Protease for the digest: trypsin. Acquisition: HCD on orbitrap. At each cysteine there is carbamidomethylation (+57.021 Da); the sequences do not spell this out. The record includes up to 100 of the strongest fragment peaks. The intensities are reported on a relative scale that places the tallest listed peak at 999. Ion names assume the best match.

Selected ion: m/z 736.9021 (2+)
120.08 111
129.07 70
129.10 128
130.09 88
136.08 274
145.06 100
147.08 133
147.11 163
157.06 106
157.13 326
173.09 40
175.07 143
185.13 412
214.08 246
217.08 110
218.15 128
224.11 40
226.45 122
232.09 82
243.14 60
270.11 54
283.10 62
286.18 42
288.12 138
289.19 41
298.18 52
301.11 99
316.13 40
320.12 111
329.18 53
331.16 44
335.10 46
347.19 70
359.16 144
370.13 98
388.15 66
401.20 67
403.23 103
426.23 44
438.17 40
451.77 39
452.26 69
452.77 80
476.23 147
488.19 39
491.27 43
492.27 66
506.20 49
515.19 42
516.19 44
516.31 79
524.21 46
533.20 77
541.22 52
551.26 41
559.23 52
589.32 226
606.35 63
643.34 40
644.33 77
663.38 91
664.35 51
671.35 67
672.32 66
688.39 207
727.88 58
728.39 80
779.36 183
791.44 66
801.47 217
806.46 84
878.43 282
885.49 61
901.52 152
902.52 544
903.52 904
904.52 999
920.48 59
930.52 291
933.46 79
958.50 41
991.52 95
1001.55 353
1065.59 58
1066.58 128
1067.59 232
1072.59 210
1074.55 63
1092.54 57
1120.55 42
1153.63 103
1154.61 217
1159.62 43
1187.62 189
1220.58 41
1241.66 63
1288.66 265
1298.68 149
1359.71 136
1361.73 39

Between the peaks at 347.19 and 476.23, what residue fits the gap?
The gap is 129.04, which matches glutamate (E), residue mass 129.04.

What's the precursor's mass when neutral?
The value is 1471.790 Da, the product of (m/z − 1.00728) and 2.

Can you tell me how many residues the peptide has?
It has 14 residues.

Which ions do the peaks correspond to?
129.10 (y(1)-H2O) | 130.09 (y(1)-NH3) | 147.11 (y(1)) | 157.13 (a(2)) | 185.13 (b(2)) | 218.15 (y(2)) | 270.11 (internal-ATD-H2O) | 286.18 (b(3)) | 288.12 (internal-ATD) | 329.18 (y(3)-H2O) | 347.19 (y(3)) | 359.16 (internal-ATDA) | 401.20 (b(4)) | 476.23 (y(4)) | 589.32 (y(5)) | 671.35 (y(13)-H2O^2+) | 672.32 (b(7)) | 688.39 (y(6)) | 727.88 (parent-H2O^2+) | 801.47 (y(7)) | 930.52 (y(8)) | 1001.55 (y(9)) | 1072.59 (y(10)) | 1187.62 (y(11)) | 1288.66 (y(12)) | 1359.71 (y(13))

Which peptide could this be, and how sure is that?
IATDAAELVLEEAK
Confidence: 90%
Another precursor seems to contribute: LGEHNIDVLEGNEQFINAAK, charge 3, m/z 737.71; its peaks: 289.19 (y(3)) | 403.23 (y(4)) | 516.31 (y(5)) | 663.38 (y(6)) | 779.36 (b(7)) | 791.44 (y(7)) | 878.43 (b(8)) | 920.48 (y(8)) | 991.52 (b(9))